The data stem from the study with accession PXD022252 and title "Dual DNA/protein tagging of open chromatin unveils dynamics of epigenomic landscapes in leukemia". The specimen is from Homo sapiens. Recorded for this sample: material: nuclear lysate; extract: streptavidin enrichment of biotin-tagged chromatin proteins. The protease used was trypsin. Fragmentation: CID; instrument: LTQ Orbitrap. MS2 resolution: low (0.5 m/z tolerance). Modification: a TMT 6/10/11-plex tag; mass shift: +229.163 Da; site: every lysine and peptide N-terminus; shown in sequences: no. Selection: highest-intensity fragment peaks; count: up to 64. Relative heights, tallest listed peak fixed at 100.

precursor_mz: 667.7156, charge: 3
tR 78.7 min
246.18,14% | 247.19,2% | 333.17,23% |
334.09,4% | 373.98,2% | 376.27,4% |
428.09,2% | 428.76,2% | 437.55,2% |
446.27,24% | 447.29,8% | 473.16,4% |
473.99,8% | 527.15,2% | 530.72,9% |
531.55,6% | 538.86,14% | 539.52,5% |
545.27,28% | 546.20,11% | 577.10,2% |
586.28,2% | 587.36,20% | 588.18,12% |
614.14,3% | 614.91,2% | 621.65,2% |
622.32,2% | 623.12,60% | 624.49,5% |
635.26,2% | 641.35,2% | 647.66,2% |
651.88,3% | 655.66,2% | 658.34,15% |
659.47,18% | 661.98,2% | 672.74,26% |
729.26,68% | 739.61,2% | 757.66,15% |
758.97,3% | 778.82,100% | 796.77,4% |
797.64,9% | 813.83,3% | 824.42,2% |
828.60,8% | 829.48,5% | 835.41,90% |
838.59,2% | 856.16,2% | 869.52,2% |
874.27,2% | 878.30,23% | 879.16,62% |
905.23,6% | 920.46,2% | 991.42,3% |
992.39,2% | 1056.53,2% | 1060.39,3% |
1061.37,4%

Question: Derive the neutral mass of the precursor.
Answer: Applying (m/z − 1.00728) × 3 yields 2000.125 Da.

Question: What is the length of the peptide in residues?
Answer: The peptide has 18 residues.

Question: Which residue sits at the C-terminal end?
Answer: R, that is, arginine.

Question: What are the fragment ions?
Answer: 778.82 -> b14^2, 835.41 -> b15^2, 729.26 -> b13^2, 623.12 -> b11^2, 545.27 -> y5, 672.74 -> b12^2, 446.27 -> y4, 878.30 -> b16^2, 333.17 -> y3, 587.36 -> b10^2, 659.47 -> b5, 658.34 -> y6, 757.66 -> y7, 246.18 -> y2, 546.20 -> y5 M+1, 530.72 -> b9^2, 828.60 -> y8, 447.29 -> y4 M+1, 829.48 -> y8 M+1, 1060.39 -> b9

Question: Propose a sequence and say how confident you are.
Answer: MIGGASQADLAVLVISAR
Probability correct: 99%

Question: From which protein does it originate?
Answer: Eukaryotic peptide chain release factor GTP-binding subunit ERF3B (GSPT2, Q8IYD1), residues 298 to 315; number of other genes with the same peptide: 1.